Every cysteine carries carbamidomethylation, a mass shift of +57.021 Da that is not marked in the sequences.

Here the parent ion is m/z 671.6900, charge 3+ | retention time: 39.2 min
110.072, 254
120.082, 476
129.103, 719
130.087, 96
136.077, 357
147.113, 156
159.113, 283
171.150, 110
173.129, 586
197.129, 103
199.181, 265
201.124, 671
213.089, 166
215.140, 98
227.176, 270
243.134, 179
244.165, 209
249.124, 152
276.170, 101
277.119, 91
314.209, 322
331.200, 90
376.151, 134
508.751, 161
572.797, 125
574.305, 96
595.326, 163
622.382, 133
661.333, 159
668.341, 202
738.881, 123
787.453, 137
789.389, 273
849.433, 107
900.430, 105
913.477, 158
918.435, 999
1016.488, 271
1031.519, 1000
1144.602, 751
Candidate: (+42.01)-MGPKGRTVIIEQSWGSPK [99%]
Theoretical neutral mass: 2012.0513 Da
Mass error: -1.6 ppm
Cleavages seen: 9 of 17
Protein match: 60 kDa heat shock protein, mitochondrial (HSPD1, P10809)
Location: 55-72
Taxon: Homo sapiens
Measured neutral mass: 2012.048 Da
Residues whose order the peaks leave open: M1-V8, W14-G15
Marked peaks: {"129.103": "y1-18", "130.087": "y1-17", "147.113": "y1", "244.165": "y2", "314.209": "internal-TVI", "331.200": "y3", "572.797": "y10^2+", "574.305": "y5", "661.333": "y6", "789.389": "y7", "900.430": "y8-18", "918.435": "y8", "1031.519": "y9", "1144.602": "y10"}

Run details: Species sampled: Homo sapiens. Which fragmentation method? HCD.